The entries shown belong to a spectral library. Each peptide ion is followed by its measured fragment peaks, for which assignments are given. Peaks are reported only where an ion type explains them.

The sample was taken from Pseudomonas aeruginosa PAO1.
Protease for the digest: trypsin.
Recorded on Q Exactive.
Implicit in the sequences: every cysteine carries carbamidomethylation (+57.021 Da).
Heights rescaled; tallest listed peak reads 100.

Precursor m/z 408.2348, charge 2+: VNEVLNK
72.081/100 <imm V>; 84.081/15 <imm K-NH3>; 86.097/33 <imm L/I>; 87.056/1 <imm N>; 102.056/1 <imm E>; 129.102/40 <y1-H2O>
130.086/5 <y1-NH3>; 147.113/11 <y1>; 186.124/5 <a2>; 197.092/6 <b2-NH3>; 214.119/10 <b2>; 228.134/1 <internal LN>
229.118/2 <internal EV>; 243.145/1 <y2-H2O>; 244.093/6 <internal NE>; 244.129/2 <y2-NH3>; 261.156/15 <y2>; 326.134/2 <b3-NH3>
343.161/11 <b3>; 357.210/2 <y3-NH3>; 374.240/15 <y3>; 473.306/6 <y4>; 602.354/6 <y5>; 716.393/5 <y6>
Probability correct: 0.99

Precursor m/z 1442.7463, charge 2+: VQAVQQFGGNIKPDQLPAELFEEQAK
228.134/21 <b2>; 299.170/40 <b3>; 346.206/12 <y3>; 398.240/8 <b4>; 475.252/11 <y4>; 604.295/12 <y5>
654.357/7 <b6>; 751.364/27 <y6>; 801.436/12 <b7>; 864.448/21 <y7>; 993.489/9 <y8>; 1125.575/13 <b11-NH3>
1142.595/31 <b11>; 1161.574/85 <y10>; 1274.673/10 <y11>; 1402.701/19 <y12>; 1434.233/21 <p-NH3++>; 1482.768/22 <b14>
1610.825/10 <b15>; 1614.801/100 <y14>; 1723.915/36 <b16>; 1742.888/29 <y15>; 1855.971/9 <y16>; 2067.053/8 <y19-NH3>
2084.037/24 <y19>; 2231.154/24 <y20>
Probability correct: 0.99

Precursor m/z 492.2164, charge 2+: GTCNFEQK
74.061/38 <imm T>; 84.045/9 <imm E-H2O>; 84.081/43 <imm K-NH3>; 102.055/9 <imm E>; 129.102/78 <y1-H2O>; 130.086/35 <y1-NH3>
131.082/100 <a2>; 133.043/71 <imm C(cam)>; 141.066/31 <b2-H2O>; 147.113/77 <y1>; 159.076/60 <b2>; 257.163/13 <y2-H2O>
258.145/43 <y2-NH3>; 262.118/8 <internal NF>; 275.080/26 <internal CN>; 275.171/30 <y2>; 301.099/22 <b3-H2O>; 386.203/28 <y3-H2O>
391.162/10 <internal NFE>; 404.215/10 <y3>; 413.181/33 <y6++>; 483.214/15 <p-H2O++>; 551.283/45 <y4>; 665.326/53 <y5>
Probability correct: 0.99